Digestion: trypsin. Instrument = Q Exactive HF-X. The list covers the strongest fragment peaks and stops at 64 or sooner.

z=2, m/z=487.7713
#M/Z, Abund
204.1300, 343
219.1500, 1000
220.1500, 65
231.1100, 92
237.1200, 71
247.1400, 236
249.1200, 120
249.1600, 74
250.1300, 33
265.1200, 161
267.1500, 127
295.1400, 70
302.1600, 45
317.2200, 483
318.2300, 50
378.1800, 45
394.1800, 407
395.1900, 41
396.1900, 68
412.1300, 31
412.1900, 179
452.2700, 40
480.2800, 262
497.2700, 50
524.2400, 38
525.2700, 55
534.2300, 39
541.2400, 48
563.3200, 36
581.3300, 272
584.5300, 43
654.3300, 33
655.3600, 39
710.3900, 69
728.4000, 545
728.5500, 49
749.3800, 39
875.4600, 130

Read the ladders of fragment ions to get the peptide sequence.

The precursor sits at m/z 487.7713 with charge 2+, so the neutral mass is 973.528 Da.

In the y series, reading runs from the C-terminus and begins at water plus a proton (19.018):
y ion 317.2200: +298.2022 = residues left unassigned
y ion 480.2800: +163.0600 = Y
y ion 581.3300: +101.0500 = T
y ion 728.4000: +147.0700 = F
y ion 875.4600: +147.0600 = F
Delta (MH+ - last y): 99.08 = V

What the steps support is VFFTY{298.2022}; they leave the rest open.

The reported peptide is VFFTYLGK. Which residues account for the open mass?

298.2022: LGK, 298.200 by calculation
Total: 973.527 Da calculated, 973.528 Da from the precursor.

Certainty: firm
Peaks accounted for: 317.2200 y3, 480.2800 y4, 581.3300 y5, 728.4000 y6, 875.4600 y7, 247.1400 b2, 563.3200 y5-H2O, 710.3900 y6-H2O, 219.1500 a2, 265.1200 int TY, 378.1800 int FFT-H2O, 396.1900 int FFT, 525.2700 int FTYL